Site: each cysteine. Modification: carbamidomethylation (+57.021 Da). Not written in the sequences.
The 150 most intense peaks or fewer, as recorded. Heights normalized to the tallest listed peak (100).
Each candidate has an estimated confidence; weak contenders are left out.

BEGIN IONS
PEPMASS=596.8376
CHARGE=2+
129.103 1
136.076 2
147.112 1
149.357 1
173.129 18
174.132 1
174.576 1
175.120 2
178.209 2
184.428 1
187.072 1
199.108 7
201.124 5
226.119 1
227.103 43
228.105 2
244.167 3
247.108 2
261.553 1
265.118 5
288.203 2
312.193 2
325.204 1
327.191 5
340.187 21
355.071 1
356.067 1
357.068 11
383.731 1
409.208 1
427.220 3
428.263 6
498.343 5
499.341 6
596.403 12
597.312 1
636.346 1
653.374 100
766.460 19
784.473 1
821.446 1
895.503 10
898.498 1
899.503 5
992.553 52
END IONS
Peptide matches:
#1 SLPEIPQPVGR | 99%
Calculated monoisotopic mass: 1191.6612 Da; Share of listed intensity explained: 80%; Cleavages seen: 6 of 10; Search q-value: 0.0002; Source protein: Uncharacterized protein LOC113496939 (LOC113496939, A0A7E5VUY1); Residues: 74-84; Species: Trichoplusia ni; Order not fixed by the main ion series: S1-L2, P6-Q7, P8-G10
Fragment ions:
173.129	a2
174.132	a2 M+1
175.120	y1
199.108	int. PE-CO
201.124	b2
226.119	int. PQ
227.103	int. PE
228.105	int. PE M+1
327.191	y6 2+
340.187	int. LPE
383.731	y7 2+
409.208	b4-H2O
427.220	b4
428.263	y4
636.346	y6-NH3
653.374	y6
766.460	y7
895.503	y8
992.553	y9

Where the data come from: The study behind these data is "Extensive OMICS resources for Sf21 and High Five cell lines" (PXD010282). Species listed for the study: Spodoptera frugiperda and Trichoplusia ni. Sample conditions: strain: High Five; material: cells; extract: tryptic peptides, high pH reversed-phase prefractionated; method: MaxQuant Andromeda peak list, HCD FTMS. The digest was prepared with trypsin. Processing: isotope clusters collapsed and converted to charge 1; other peaks left as measured.